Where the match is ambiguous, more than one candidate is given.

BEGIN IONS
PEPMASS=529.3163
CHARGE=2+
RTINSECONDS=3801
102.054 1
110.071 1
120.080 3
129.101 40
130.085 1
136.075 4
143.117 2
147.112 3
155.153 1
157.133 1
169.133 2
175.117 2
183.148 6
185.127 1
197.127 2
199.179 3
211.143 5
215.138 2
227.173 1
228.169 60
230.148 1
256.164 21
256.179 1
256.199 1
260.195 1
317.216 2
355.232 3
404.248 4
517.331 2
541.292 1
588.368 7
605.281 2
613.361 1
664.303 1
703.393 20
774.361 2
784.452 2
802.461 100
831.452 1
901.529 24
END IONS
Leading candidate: (+57.02)-VVVDALSGLK
Conf.: medium, 80%
Alternative assignments: none in contention
Explained peaks:
* 129.101 = a(1)+
* 130.085 = y(1)-NH3+
* 147.112 = y(1)+
* 157.133 = internal-AL-CO
* 185.127 = internal-AL
* 228.169 = a(2)+
* 256.164 = b(2)+
* 260.195 = y(2)+
* 317.216 = y(3)+
* 355.232 = b(3)+
* 404.248 = y(4)+
* 517.331 = y(5)+
* 541.292 = b(5)+
* 588.368 = y(6)+
* 703.393 = y(7)+
* 784.452 = y(8)-H2O+
* 802.461 = y(8)+
* 901.529 = y(9)+

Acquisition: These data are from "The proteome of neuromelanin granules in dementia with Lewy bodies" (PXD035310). Organism of origin: Homo sapiens. The digesting enzyme was trypsin. Note that the data were acquired on Orbitrap Fusion Lumos with HCD fragmentation.